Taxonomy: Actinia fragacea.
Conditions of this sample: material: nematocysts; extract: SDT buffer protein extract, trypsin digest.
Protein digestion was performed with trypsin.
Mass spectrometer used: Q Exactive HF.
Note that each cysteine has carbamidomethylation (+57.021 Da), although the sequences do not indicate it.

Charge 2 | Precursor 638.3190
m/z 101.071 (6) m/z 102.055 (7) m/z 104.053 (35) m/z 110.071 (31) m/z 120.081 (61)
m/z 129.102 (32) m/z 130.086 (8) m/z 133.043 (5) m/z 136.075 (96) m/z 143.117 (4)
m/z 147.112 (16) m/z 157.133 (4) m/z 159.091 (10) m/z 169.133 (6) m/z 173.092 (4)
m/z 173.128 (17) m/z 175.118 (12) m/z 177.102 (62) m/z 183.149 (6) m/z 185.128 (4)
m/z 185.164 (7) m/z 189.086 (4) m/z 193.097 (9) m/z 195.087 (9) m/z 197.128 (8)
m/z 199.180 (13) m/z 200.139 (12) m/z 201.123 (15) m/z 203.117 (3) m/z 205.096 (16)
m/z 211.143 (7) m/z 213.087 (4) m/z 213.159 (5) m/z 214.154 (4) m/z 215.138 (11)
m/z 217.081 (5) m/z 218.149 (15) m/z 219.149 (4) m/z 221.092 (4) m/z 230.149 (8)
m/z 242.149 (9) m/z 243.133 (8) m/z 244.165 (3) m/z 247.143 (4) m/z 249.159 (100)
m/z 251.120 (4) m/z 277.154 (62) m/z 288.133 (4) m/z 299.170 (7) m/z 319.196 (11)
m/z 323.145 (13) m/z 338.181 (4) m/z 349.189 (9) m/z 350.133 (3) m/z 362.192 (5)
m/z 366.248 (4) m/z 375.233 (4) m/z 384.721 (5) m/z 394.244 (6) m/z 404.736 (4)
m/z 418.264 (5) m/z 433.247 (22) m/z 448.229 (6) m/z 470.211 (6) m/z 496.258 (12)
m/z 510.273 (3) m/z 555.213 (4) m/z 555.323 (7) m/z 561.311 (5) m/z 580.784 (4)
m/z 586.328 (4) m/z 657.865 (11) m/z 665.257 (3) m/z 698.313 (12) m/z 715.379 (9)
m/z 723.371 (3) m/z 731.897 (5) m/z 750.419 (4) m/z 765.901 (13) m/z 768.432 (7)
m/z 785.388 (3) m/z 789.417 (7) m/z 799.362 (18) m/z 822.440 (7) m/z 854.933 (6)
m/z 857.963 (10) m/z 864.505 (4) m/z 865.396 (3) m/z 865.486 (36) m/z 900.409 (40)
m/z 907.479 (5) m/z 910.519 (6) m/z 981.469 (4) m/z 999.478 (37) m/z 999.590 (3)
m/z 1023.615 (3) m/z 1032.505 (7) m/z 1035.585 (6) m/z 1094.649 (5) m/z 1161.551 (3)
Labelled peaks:
mz,ion
147.112,y1
218.149,y2
349.189,y3
496.258,y4
698.313,y6
799.362,y7
900.409,y8
999.478,y9
277.154,b2
129.102,y1-18
130.086,y1-17
200.139,y2-18
201.123,y2-17
981.469,y9-18
249.159,a2
185.164,internal LV-28
189.086,internal TS
213.159,internal LV
350.133,internal SDF
104.053,imm M
120.081,imm F
136.075,imm Y
ID: YLVTTSDFMAK
Reliability: high
Alternatives: nothing close
PTMs: none; Molecular formula: C58H90N12O18S; Precursor mass error: +1.4 ppm; Backbone bonds with an ion: 8 of 10; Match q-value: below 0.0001; Protein: Luciferin 4-monooxygenase (LOC116299334, A0A6P8I5J6); Residues: 720-730; Neutral mass: 1274.623 Da; Stretches of unproven order: Y1-L2, S6-D7